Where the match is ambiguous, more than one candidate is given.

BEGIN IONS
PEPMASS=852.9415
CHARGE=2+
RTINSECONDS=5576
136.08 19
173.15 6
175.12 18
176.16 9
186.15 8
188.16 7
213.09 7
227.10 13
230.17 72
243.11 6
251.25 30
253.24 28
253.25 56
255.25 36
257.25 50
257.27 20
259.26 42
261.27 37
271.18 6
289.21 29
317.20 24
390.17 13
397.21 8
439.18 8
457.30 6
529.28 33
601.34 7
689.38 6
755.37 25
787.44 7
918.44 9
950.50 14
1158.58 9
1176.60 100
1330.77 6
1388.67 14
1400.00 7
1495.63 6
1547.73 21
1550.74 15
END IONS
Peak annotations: 175.12 -> y1 +R, 601.34 -> y5, 787.44 -> y7 +VS, 950.50 -> y8 +Y, 1176.60 -> y10 +PE, 1388.67 -> y12 +PD, 317.20 -> b1 +(+229.16)-S, 529.28 -> b3 +PD, 755.37 -> b5 +PE, 918.44 -> b6 +Y, 271.18 -> y2-NH3, 1158.58 -> y10-H2O, 289.21 -> a1, 390.17 -> int. PEY, 439.18 -> int. PDPE, 136.08 -> imm. Y, 230.17 -> intact tag
What it could be:
1) (+229.16)-SPDPEYVSNQALR - 99%
Monoisotopic mass: 1703.8682 Da
Mass error: +0.2 ppm
Explained intensity: 49%
Neutral mass: 1703.868 Da

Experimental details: Species sampled: Mytilus galloprovincialis. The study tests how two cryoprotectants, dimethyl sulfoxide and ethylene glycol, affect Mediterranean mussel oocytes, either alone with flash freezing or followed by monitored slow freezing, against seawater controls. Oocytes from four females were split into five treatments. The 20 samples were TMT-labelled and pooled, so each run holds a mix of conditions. The sample: material: oocytes; multiplexed conditions: seawater control, DMSO 1.5 M, ethylene glycol 1.5 M, each cryoprotectant with flash freezing or monitored slow freezing; fraction: 2. The peptides come from proteins digested with trypsin. The spectra were recorded on LTQ Orbitrap Elite.